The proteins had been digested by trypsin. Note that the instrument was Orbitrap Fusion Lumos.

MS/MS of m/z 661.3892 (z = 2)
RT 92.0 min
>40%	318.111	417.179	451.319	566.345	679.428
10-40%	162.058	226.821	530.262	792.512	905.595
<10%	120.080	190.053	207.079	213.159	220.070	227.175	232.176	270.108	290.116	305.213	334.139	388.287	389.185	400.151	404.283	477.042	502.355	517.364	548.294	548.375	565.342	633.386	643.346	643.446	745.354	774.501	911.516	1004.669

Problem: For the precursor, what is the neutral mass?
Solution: 1320.764 Da, obtained as 2 × (m/z − 1.00728).

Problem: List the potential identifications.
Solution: (ac)-M(ox)QVILLDK(tmtpro) - 0.99

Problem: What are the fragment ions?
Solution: a(1) (162.058) | b(1) (190.053) | int VI (213.159) | int IL (227.175) | a(2) (290.116) | tag ion (305.213) | b(2) (318.111) | a(3) (389.185) | b(3)-NH3 (400.151) | b(3) (417.179) | y(1) (451.319) | b(4) (530.262) | y(2) (566.345) | b(5) (643.346) | y(3) (679.428) | y(4)-H2O (774.501) | y(4) (792.512) | y(5) (905.595) | y(6) (1004.669)

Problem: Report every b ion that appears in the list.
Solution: b1, b2, b3, b4 and b5.

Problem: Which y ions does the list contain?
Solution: y1, y2, y3, y4, y5 and y6.

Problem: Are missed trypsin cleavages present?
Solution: No site was missed.